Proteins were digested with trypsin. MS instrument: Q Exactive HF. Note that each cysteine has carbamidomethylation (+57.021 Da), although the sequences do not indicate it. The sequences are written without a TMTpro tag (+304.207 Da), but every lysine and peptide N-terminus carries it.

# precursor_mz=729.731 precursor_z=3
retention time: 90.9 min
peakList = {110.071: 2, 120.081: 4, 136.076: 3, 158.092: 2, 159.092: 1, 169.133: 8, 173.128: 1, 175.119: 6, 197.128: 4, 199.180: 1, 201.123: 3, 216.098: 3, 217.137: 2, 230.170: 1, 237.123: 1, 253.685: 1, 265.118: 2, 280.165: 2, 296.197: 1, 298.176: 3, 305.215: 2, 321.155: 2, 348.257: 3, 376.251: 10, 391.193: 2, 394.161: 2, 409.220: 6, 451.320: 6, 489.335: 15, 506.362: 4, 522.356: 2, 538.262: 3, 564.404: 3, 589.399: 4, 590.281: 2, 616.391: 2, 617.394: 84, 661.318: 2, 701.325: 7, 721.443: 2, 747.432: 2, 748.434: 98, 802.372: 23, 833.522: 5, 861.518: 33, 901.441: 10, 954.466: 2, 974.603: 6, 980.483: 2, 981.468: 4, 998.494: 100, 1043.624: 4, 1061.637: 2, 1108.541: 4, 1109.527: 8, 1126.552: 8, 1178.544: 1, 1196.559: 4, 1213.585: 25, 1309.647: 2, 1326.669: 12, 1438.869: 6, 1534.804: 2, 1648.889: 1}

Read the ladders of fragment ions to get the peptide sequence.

The uncharged mass of the precursor at m/z 729.731 (3+) is 2186.171 Da.

Starting from water plus a proton (19.018), the y series reads from the C-terminus:
y1 175.119: +156.101 = R
y3 409.220: +234.101 = a gap that may be A + Y, or F + S, or H + P (this step gives no order)
y4 538.262: +129.042 = E
y5 701.325: +163.063 = Y
y6 802.372: +101.047 = T
y7 901.441: +99.069 = V
y8 998.494: +97.053 = P
y9 1126.552: +128.058 = Q
y10 1213.585: +87.033 = S
y11 1326.669: +113.084 = L/I
Last y ion to whole peptide (MH+): 860.51 = a stretch of undetermined residues

b ions: N-terminus first, starting mass one proton (1.007):
b1 376.251: +375.244 = A with the terminal +304.21
b2 489.335: +113.084 = L/I
b3 617.394: +128.059 = Q
b4 748.434: +131.040 = M
b5 861.518: +113.084 = L/I
b6 974.603: +113.085 = L/I
b7 1061.637: +87.034 = S

That gives ALQMLLSQPVTYE{234.101}R; these steps do not settle the rest. L is written for L/I.

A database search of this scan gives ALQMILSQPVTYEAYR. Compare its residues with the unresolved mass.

234.101 Da is AY, whose residues add up to 234.100.
Its calculated mass is 2186.173 Da, and the precursor gives 2186.171.

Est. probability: 99%
Assignments: 998.494 y(8)+ | 748.434 b(4)+ | 617.394 b(3)+ | 861.518 b(5)+ | 1213.585 y(10)+ | 802.372 y(6)+ | 489.335 b(2)+ | 1326.669 y(11)+ | 901.441 y(7)+ | 376.251 b(1)+ | 1126.552 y(9)+ | 169.133 internal-PV-CO | 1109.527 y(9)-NH3+ | 701.325 y(5)+ | 974.603 b(6)+ | 175.119 y(1)+ | 409.220 y(3)+ | 833.522 a(5)+ | 1196.559 y(10)-NH3+ | 197.128 internal-PV | 981.468 y(8)-NH3+ | 1043.624 b(7)-H2O+ | 1108.541 y(9)-H2O+ | 589.399 a(3)+ | 136.076 imm. Y | 538.262 y(4)+ | 216.098 internal-SQ | 298.176 internal-PVT | 201.123 internal-LS | 348.257 a(1)+ | 980.483 y(8)-H2O+ | 305.215 cleaved tag | 1309.647 y(11)-NH3+ | 661.318 internal-PVTYEA | 590.281 internal-PVTYE | 265.118 internal-TY | 321.155 y(2)-NH3+ | 1061.637 b(7)+ | 158.092 y(1)-NH3+ | 394.161 internal-TYE | 280.165 internal-PVT-H2O | 173.128 internal-LS-CO | 237.123 internal-TY-CO